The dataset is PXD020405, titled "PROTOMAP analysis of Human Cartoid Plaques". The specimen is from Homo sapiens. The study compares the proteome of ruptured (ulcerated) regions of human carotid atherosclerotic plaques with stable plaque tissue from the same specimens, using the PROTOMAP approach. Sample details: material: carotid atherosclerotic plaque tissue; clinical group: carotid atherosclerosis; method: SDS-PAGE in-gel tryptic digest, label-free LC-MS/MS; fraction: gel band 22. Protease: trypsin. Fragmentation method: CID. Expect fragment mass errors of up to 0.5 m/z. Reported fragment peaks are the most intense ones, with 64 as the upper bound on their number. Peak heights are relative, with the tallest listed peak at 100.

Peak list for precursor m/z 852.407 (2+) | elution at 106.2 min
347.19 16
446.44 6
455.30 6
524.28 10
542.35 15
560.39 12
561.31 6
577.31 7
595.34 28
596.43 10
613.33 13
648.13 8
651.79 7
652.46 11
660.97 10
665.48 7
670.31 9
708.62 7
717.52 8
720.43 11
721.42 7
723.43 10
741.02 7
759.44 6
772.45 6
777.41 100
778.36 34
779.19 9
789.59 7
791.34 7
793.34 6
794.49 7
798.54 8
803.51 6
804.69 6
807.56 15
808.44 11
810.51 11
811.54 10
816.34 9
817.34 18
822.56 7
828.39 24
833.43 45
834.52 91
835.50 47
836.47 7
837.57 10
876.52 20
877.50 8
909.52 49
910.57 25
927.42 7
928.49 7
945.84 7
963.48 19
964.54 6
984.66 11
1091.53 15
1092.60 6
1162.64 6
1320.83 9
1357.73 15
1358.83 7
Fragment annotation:
y3: 347.19
y4: 446.44
b5-18: 524.28
b5: 542.35
y5: 560.39
b6-18: 595.34
b6-18 iso1: 596.43
b6: 613.33
y13^2+: 660.97
y14^2+: 717.52
y6: 720.43
b7-18: 723.43
y7-18: 759.44
y7: 777.41
y7 iso1: 778.36
b8-18: 810.51
b8: 828.39
y8: 876.52
y8 iso1: 877.50
b9-18: 909.52
b9-18 iso1: 910.57
b9: 927.42
y9: 963.48
y9 iso1: 964.54
b10: 984.66
y10: 1091.53
y10 iso1: 1092.60
y11: 1162.64
b13: 1357.73
b13 iso1: 1358.83
Match: [Formyl]-EILGTAQSVGC[Carbamidomethyl]NVDGR
Probability: 85%
Runners-up: another sequence or form (prob. 15%)
Mods: formylation on the N-terminus and carbamidomethylation on C11 | Formula: C68H114N22O27S | Theoretical neutral mass: 1702.7944 Da | Matched intensity: 54% | Cleavages seen: 11 of 15 | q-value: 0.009 | Protein: Large ribosomal subunit protein uL11 (RPL12, P30050) | Neutral mass: 1702.799 Da | Order not shown by the fragments: E1-I2, G4-T5, D14-R16